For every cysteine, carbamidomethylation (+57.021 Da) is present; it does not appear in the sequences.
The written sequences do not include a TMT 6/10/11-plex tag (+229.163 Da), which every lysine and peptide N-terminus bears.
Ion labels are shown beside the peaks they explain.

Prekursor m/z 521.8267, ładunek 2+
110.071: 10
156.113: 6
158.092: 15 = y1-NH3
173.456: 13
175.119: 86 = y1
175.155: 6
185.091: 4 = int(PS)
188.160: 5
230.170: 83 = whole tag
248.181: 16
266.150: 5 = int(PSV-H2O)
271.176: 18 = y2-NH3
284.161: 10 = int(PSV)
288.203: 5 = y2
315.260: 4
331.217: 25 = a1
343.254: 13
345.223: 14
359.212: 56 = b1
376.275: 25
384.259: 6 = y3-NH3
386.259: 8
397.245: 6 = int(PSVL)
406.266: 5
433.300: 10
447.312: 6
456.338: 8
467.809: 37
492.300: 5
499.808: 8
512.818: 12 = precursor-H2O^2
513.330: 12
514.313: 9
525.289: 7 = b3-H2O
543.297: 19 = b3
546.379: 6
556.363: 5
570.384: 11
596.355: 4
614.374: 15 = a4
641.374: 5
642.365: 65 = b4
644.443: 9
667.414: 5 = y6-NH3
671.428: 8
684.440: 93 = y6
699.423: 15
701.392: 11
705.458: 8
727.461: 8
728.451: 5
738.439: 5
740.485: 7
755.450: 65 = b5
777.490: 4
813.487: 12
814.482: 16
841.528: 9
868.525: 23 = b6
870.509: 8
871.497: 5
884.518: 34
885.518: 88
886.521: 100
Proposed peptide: EPSVLLR
Certainty: 90%
Formula: C44[13C]4H84N11[15N]O13
Calculated monoisotopic mass: 1041.6385 Da
Explained intensity: 51%
Bonds covered: 5 of 6
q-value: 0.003
Observed mass: 1041.639 Da
Order taken from the database: P2-S3

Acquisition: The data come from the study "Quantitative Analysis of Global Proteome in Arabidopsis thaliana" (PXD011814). Species: Arabidopsis thaliana. Recorded for this sample: material: seedling. Cleaved with trypsin. Fragmentation by HCD; spectra measured on Q Exactive.